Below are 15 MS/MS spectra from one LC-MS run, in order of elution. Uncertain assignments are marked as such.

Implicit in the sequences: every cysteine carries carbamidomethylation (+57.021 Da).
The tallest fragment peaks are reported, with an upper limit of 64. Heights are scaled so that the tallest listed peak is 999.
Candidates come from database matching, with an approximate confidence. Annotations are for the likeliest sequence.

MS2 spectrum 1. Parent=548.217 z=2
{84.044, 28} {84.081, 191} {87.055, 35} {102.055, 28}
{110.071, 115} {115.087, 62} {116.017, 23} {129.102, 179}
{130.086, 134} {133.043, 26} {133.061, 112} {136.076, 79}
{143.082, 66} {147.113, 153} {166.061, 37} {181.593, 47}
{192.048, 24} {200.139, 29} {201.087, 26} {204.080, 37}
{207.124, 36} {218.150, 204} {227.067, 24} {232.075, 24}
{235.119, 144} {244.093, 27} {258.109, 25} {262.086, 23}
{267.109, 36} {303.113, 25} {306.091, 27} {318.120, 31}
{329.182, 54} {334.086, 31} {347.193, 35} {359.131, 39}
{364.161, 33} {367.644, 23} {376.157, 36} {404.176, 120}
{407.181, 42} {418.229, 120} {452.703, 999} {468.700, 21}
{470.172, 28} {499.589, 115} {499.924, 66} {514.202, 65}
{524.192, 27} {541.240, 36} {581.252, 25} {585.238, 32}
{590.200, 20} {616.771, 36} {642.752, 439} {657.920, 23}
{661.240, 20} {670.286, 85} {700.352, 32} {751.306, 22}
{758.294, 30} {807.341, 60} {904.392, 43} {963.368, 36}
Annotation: no ion series assigned
Proposed sequence: no reliable match

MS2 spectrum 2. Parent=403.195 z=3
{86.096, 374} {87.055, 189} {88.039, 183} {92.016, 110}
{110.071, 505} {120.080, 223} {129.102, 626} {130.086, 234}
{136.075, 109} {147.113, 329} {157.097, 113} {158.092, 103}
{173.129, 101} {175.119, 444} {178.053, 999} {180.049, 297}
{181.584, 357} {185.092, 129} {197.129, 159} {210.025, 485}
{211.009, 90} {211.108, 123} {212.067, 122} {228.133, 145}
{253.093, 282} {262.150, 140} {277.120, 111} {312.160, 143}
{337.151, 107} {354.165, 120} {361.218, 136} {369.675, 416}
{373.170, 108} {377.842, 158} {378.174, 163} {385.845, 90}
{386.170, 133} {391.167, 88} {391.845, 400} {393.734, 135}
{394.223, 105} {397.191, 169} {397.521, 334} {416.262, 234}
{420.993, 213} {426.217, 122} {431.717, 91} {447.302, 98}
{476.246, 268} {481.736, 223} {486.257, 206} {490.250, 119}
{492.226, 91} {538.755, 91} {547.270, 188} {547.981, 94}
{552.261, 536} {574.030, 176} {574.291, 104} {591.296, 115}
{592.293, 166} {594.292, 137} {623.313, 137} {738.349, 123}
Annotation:
* 86.10 = Imm-L/I
* 87.06 = a1
* 88.04 = Imm-D
* 110.07 = Imm-H
* 129.10 = y1-18
* 130.09 = y1-17
* 147.11 = y1
* 212.07 = b2-17
* 312.16 = y5^2
* 369.68 = y6^2
* 373.17 = y3
* 397.19 = prec-18^3
* 397.52 = prec-17^3
* 426.22 = y7^2
* 481.74 = y8-17^2
* 486.26 = y4
* 490.25 = y8^2
* 538.76 = y9-17^2
* 547.27 = y9^2
* 623.31 = y5
* 738.35 = y6
Proposed sequence: NNQIDHID[Dehydrated]EK
Posterior probability: 0.65
Other possibilities: NNQIDHIDE[Dehydrated]K (0.20)
Protein: Lumican (LUM, P51884)
Protein's organism: Homo sapiens

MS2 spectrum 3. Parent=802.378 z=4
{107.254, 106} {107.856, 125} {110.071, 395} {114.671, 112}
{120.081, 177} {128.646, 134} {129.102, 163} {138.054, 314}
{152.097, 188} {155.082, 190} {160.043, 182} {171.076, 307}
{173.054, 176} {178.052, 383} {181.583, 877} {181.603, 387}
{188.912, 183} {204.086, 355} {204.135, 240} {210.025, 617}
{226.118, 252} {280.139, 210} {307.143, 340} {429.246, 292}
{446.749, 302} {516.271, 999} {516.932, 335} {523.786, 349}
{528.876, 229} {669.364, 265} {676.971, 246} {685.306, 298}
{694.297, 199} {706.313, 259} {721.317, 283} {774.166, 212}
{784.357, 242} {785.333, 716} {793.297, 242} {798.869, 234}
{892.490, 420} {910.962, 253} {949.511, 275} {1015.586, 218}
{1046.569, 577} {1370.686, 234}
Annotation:
* 110.07 = Imm-H
* 129.10 = y1-18
* 173.05 = b2
* 204.14 = y2
* 226.12 = int(GAP)
* 429.25 = y5
* 446.75 = y10^2
* 523.79 = y12^2
* 694.30 = b15^2
* 892.49 = y10
* 949.51 = y11
* 1046.57 = y12
Proposed sequence: DGSP[Oxidation]GGKGDRGENGSP[Oxidation]GAP[Oxidation]GAPGHPGPP[Oxidation]GPVGPAGK
Posterior probability: 0.35

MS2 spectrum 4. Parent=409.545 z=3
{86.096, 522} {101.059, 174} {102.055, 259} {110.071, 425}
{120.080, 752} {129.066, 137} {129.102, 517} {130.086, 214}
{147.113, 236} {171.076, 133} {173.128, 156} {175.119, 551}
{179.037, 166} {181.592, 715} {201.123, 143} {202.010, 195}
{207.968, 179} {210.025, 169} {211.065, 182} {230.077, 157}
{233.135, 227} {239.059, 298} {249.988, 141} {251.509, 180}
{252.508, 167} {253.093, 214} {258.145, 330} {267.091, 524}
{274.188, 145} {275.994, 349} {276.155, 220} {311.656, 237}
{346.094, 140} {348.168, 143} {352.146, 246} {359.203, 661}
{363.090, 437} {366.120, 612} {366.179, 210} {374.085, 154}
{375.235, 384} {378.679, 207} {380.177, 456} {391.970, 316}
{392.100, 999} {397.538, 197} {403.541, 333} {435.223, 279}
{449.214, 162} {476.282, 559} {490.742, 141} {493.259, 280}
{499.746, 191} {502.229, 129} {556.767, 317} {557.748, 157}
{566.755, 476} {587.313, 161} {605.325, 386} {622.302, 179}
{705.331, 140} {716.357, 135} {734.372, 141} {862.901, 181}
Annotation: no ion series assigned
Proposed sequence: none found

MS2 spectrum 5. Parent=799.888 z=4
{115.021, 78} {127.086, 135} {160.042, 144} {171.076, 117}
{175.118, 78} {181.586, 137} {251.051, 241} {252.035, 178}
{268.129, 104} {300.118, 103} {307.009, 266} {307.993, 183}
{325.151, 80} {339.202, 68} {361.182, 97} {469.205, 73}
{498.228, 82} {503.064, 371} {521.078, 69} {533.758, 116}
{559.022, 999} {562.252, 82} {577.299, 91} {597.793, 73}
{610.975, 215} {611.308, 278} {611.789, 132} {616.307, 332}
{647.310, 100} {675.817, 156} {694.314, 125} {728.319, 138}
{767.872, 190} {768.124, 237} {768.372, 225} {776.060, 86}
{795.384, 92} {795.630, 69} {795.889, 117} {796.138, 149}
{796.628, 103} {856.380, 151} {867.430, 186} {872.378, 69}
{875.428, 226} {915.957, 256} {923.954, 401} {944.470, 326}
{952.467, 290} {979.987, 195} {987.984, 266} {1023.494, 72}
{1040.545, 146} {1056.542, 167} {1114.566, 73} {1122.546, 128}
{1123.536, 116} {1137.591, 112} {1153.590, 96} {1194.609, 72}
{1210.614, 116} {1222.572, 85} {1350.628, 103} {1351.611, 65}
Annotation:
* 175.12 = y1
* 268.13 = int(GPP[Oxidation])
* 300.12 = int(P[Oxidation]GE)
* 325.15 = int(GGPP[Oxidation])
* 361.18 = y3
* 469.21 = int(P[Oxidation]GP[Oxidation]QG)
* 562.25 = b13^2
* 577.30 = y11^2
* 611.79 = b14^2
* 616.31 = y20^3
* 647.31 = b15^2
* 675.82 = b16^2
* 767.87 = y34^4
* 768.12 = y34^4 M+1
* 768.37 = y34^4 M+2
* 795.38 = prec-18^4
* 795.63 = prec-17^4
* 856.38 = b10
* 875.43 = y19^2
* 923.95 = y20^2
* 952.47 = y21^2
* 987.98 = y22^2
* 1023.49 = y34^3
* 1056.54 = y10
* 1122.55 = y25^2
* 1153.59 = y11
* 1210.61 = y12
* 1222.57 = b14
* 1350.63 = b16
Proposed sequence: GAP[Oxidation]GEKGEGGPP[Oxidation]GVAGPP[Oxidation]GGSGPAGPP[Oxidation]GP[Oxidation]QGVKGER
Posterior probability: 0.15
Other possibilities: GAP[Oxidation]GEKGEGGPP[Oxidation]GVAGPP[Oxidation]GGSGPAGP[Oxidation]P[Oxidation]GPQGVKGER (0.15)

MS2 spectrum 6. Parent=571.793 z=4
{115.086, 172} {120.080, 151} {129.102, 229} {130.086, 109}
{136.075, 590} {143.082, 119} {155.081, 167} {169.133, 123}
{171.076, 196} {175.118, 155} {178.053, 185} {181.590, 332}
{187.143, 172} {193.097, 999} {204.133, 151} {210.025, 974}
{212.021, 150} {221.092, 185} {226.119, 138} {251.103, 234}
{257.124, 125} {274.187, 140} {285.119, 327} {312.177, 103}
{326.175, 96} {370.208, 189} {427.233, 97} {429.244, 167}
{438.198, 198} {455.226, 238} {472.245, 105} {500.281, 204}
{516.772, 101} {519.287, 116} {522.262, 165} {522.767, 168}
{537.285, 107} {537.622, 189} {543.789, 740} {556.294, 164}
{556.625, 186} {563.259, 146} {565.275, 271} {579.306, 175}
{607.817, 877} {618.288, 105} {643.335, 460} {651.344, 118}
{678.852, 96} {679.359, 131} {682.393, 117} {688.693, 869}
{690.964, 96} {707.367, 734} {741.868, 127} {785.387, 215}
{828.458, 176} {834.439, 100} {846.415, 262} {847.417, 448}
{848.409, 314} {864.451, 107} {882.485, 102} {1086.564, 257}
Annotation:
* 115.09 = int(AA-28)
* 129.10 = y1-18
* 130.09 = y1-17
* 136.08 = Imm-Y
* 143.08 = int(AA)
* 155.08 = int(GP)
* 171.08 = int(P[Oxidation]G)
* 193.10 = a2
* 204.13 = y2
* 221.09 = b2
* 226.12 = int(GPA)
* 257.12 = int(GAAG)
* 285.12 = int(P[Oxidation]GN)
* 429.24 = y5
* 455.23 = int(P[Oxidation]GNIG)
* 516.77 = y24^4
* 537.29 = y19^3
* 537.62 = y19^3 M+1
* 543.79 = y12^2
* 556.29 = y20^3
* 556.63 = y20^3 M+1
* 579.31 = y13^2
* 607.82 = y14^2
* 618.29 = b6
* 643.34 = y15^2
* 678.85 = y16^2
* 679.36 = y16^2 M+1
* 682.39 = y8
* 688.69 = y24^3
* 707.37 = y17^2
* 1086.56 = y12
Proposed sequence: GYP[Oxidation]GNIGPVGAAGAP[Oxidation]GPHGPVGPAGK
Posterior probability: 0.35

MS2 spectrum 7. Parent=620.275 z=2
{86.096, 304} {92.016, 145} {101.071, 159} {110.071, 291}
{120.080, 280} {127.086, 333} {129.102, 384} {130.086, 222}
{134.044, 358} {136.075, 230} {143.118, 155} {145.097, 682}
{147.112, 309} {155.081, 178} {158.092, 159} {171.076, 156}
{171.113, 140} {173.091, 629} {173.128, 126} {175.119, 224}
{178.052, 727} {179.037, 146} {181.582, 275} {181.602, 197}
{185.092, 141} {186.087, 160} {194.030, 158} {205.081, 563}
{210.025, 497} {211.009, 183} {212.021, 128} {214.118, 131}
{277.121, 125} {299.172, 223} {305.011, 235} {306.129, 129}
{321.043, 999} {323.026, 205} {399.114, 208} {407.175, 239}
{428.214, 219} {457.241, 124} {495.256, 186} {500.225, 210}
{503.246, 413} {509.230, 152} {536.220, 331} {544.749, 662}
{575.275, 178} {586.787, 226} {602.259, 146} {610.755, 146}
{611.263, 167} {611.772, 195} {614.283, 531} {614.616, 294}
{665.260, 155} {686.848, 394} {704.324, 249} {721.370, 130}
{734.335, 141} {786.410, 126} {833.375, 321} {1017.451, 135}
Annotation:
* 86.10 = Imm-L/I
* 101.07 = Imm-Q
* 120.08 = Imm-F
* 134.04 = y1
* 143.12 = a2
* 171.11 = b2
* 205.08 = y2
* 299.17 = b3
* 306.13 = y3
* 407.18 = y4
* 428.21 = b4
* 536.22 = y5
* 611.26 = prec-18^2
* 665.26 = y6
* 704.32 = b6
* 833.38 = b7
* 1017.45 = b9-18
Proposed sequence: LGQEFEETTAD
Posterior probability: 0.99
PTMs: none
Share of listed intensity explained: 24%
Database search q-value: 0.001
Protein: Myelin P2 protein (PMP2, P02689)
Protein's organism: Homo sapiens

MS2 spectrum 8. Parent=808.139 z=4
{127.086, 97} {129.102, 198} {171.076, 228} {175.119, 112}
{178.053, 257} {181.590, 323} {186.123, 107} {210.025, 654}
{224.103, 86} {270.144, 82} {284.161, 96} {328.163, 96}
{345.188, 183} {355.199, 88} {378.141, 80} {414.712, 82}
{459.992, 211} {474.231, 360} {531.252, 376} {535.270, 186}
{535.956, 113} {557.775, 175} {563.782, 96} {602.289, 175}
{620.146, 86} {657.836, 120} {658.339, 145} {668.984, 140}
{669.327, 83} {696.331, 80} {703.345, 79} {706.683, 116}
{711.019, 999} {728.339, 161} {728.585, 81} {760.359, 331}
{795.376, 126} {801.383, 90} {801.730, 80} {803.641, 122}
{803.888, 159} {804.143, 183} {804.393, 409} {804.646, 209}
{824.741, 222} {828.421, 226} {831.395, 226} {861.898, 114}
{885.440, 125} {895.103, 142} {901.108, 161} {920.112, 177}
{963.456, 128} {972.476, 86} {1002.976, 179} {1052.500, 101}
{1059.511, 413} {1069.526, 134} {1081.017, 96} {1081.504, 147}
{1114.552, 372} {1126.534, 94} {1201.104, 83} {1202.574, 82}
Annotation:
* 171.08 = b2
* 175.12 = y1
* 414.71 = y8^2
* 474.23 = y4
* 535.27 = y11^2
* 563.78 = y12^2
* 669.33 = y15-18^2
* 803.64 = prec-18^4
* 803.89 = prec-17^4
* 804.14 = prec-17^4 M+1
* 804.39 = prec-17^4 M+2
* 804.65 = prec-17^4 M+3
* 828.42 = y8
* 885.44 = y9
* 972.48 = y10
* 1052.50 = b24^2
* 1069.53 = y11
* 1081.02 = b25^2
* 1126.53 = y12
Proposed sequence: GP[Oxidation]SGPP[Oxidation]GPDGNKGEP[Oxidation]GVVGAVGTAGPSGPSGLP[Oxidation]GER
Posterior probability: 0.10
Other possibilities: GPSGPP[Oxidation]GP[Oxidation]DGNKGEP[Oxidation]GVVGAVGTAGPSGPSGLP[Oxidation]GER (0.10); GPSGP[Oxidation]P[Oxidation]GPDGNKGEP[Oxidation]GVVGAVGTAGPSGPSGLP[Oxidation]GER (0.10)

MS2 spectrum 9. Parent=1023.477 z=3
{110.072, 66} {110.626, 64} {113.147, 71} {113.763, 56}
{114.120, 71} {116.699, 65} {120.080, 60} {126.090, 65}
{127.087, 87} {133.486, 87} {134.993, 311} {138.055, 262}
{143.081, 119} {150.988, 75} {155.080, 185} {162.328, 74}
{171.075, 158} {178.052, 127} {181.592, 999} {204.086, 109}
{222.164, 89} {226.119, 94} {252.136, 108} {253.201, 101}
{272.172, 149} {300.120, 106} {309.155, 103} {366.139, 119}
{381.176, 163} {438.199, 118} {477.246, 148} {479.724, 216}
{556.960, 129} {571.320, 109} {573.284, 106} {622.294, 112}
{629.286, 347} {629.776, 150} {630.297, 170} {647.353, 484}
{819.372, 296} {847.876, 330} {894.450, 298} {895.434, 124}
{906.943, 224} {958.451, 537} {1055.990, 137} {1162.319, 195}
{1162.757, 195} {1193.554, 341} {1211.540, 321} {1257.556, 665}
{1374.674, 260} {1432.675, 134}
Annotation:
* 120.08 = Imm-F
* 226.12 = int(PGA)
* 252.14 = int(PGP)
* 272.17 = y2
* 300.12 = int(GEP[Oxidation])
* 309.16 = int(GPPG)
* 381.18 = int(PPGE)
* 477.25 = int(PGPPGA)
* 479.72 = y10^2
* 573.28 = y5
* 629.29 = y13^2
* 630.30 = y6
* 647.35 = b8
* 819.37 = y17^2
* 847.88 = y18^2
* 894.45 = y10-64
* 958.45 = y10
* 1193.55 = y13-64
* 1211.54 = y25^2
* 1257.56 = y13
* 1374.67 = b15
Proposed sequence: GLPGPPGAP[Oxidation]GPQGFQGPPGEP[Oxidation]GEP[Oxidation]GASGPM[Oxidation]GPR
Posterior probability: 0.20
Other possibilities: GLPGPPGAP[Oxidation]GPQGFQGPPGEP[Oxidation]GEP[Oxidation]GASGP[Oxidation]MGPR (0.10)

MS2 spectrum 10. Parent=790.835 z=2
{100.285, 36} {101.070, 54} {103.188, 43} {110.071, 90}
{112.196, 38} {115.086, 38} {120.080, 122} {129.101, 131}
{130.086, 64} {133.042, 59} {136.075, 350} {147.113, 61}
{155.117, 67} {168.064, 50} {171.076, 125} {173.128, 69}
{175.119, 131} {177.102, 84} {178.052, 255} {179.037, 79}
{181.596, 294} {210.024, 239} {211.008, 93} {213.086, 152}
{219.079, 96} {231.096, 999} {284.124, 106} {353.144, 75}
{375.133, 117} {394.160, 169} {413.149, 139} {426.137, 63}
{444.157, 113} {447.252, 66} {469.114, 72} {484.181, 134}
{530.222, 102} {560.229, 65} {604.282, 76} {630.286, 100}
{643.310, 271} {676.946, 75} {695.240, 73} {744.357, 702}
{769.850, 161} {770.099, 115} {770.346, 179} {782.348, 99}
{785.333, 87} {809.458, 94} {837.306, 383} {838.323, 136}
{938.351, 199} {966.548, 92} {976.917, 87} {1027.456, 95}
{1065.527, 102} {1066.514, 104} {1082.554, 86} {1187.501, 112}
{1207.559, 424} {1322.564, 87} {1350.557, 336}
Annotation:
* 133.04 = Imm-C(cam)
* 136.08 = Imm-Y
* 213.09 = y2-18
* 231.10 = y2
* 284.12 = int(ET[Dehydrated]A)
* 394.16 = y3
* 530.22 = b5
* 643.31 = b6
* 744.36 = b7
* 837.31 = y7
* 938.35 = y8
* 1027.46 = b10
* 1187.50 = b11
* 1322.56 = a12
* 1350.56 = b12
Proposed sequence: M[Oxidation]VET[Dehydrated]ALTPDACYPD
Posterior probability: 0.20
Other possibilities: M[Oxidation]VE[Dehydrated]TALTPDACYPD (0.15)

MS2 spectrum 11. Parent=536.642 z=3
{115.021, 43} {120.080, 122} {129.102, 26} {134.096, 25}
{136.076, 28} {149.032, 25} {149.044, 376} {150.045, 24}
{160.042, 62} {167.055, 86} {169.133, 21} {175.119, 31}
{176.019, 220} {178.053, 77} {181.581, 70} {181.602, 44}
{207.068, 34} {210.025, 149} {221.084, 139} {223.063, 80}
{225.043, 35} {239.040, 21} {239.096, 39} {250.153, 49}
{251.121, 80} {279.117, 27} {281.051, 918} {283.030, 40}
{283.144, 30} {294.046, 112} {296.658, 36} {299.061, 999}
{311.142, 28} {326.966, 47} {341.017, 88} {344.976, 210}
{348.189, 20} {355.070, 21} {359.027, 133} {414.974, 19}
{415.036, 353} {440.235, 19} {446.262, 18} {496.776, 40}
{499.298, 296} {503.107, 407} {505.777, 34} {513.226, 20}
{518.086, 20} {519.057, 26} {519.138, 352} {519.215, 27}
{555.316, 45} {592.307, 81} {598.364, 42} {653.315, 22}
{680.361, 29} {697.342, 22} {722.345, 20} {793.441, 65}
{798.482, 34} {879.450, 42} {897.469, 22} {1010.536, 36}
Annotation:
* 175.12 = y1
* 250.15 = y4^2
* 499.30 = y4
* 513.23 = b5
* 598.36 = y5
* 697.34 = b7
* 798.48 = y7
* 879.45 = b9-18
* 897.47 = b9
* 1010.54 = b10
Proposed sequence: APSEQALLSLVPVQR
Posterior probability: 0.55

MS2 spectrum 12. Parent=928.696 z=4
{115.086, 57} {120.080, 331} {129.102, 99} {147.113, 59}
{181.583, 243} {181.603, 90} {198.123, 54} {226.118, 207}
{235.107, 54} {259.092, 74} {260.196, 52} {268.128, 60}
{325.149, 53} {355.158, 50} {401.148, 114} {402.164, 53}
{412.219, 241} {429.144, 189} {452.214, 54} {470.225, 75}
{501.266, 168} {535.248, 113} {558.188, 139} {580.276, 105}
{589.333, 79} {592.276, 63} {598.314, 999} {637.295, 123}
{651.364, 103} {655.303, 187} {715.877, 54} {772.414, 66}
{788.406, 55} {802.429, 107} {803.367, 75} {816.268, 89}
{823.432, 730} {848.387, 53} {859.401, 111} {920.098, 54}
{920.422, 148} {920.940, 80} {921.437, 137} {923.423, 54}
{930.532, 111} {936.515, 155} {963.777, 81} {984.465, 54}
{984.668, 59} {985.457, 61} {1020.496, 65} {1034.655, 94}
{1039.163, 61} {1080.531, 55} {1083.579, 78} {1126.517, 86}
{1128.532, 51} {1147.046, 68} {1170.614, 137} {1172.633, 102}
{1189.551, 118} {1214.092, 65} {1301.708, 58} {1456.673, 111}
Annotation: no ion series assigned
Proposed sequence: unidentified

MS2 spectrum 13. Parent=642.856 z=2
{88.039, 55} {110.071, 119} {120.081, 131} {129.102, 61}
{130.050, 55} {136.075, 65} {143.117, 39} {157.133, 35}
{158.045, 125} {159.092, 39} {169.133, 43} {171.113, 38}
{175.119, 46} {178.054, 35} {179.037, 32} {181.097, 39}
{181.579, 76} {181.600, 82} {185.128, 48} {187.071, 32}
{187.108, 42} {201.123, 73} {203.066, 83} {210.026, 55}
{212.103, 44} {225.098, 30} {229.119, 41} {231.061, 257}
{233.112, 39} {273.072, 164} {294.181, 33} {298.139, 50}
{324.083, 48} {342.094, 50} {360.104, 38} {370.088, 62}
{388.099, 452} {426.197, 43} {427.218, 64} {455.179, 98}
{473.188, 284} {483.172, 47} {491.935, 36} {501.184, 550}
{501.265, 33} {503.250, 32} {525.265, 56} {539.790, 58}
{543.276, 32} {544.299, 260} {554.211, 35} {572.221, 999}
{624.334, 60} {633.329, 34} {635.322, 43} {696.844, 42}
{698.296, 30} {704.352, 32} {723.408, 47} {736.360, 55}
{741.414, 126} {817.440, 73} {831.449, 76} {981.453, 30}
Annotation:
* 88.04 = Imm-D
* 187.07 = b2
* 233.11 = y2
* 426.20 = b5-18
* 525.27 = b6-18
* 543.28 = b6
* 544.30 = y5
* 624.33 = b7-18
* 723.41 = b8-18
* 741.41 = b8
Proposed sequence: EGAVSVVVPTLDV
Posterior probability: 0.75

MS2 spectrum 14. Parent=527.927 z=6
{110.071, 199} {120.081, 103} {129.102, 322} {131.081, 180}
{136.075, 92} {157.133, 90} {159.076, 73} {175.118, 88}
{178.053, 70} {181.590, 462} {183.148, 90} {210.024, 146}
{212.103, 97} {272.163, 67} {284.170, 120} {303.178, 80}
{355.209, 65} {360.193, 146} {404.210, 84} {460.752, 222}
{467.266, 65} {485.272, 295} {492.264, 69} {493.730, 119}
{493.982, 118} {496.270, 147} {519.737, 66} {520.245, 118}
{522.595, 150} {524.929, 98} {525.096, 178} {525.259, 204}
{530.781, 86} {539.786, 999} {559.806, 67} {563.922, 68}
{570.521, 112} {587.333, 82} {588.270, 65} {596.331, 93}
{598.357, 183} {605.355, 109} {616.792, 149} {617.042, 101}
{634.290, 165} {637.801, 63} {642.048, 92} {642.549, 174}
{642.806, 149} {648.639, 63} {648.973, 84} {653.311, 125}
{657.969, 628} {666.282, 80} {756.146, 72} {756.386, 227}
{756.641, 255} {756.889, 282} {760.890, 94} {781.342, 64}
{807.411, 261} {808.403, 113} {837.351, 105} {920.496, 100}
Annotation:
* 110.07 = Imm-H
* 129.10 = y1-18
* 131.08 = int(SA-28)
* 159.08 = int(SA)
* 212.10 = int(PN)
* 272.16 = int(ALS)
* 284.17 = y2
* 303.18 = y5^2
* 355.21 = y3
* 360.19 = y10^3
* 404.21 = y7^2
* 460.75 = y8^2
* 467.27 = b5-18
* 485.27 = b5
* 492.26 = y4
* 496.27 = y9^2
* 520.25 = b15^3
* 524.93 = prec-18^6
* 525.10 = prec-17^6
* 525.26 = prec-17^6 M+1
* 530.78 = y10-18^2
* 539.79 = y10^2
* 563.92 = b16^3
* 596.33 = b12^2
* 598.36 = b6
* 605.36 = y5
* 634.29 = b18^3
* 657.97 = b19^3
* 807.41 = y7
* 920.50 = y8
Proposed sequence: KVADALTNAVAHVDDMPNALSALSDLHAHK with a calcium ion in place of two protons (+37.947 Da); the site is not settled
Posterior probability: 0.90
Protein: Hemoglobin subunit alpha (HBA1, P69905)
Protein's organism: Homo sapiens

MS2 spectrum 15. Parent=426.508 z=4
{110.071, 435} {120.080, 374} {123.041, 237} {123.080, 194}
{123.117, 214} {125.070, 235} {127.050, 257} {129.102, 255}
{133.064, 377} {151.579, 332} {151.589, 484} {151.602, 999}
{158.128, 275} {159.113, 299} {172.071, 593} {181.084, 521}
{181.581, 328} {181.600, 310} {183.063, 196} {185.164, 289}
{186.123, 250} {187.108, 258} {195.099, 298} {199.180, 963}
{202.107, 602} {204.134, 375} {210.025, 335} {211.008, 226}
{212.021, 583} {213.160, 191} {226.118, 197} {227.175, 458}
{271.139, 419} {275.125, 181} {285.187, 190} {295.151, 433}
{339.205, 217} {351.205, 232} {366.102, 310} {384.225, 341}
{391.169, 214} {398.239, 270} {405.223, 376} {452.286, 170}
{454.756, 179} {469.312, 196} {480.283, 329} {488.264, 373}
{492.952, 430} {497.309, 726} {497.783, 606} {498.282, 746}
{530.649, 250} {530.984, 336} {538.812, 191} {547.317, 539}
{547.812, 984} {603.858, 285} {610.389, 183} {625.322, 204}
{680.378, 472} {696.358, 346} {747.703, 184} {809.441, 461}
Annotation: no ion series assigned
Proposed sequence: no reliable match

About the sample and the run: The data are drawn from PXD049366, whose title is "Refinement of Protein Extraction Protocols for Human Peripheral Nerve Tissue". organism=Homo sapiens. Sample details: material: sural nerve tissue, fresh frozen; extract: RIPA buffer then 8 M urea, Bullet Blender; dose: 600 µg tissue. The proteins were cleaved with trypsin. Data were collected with HCD fragmentation on Orbitrap Eclipse.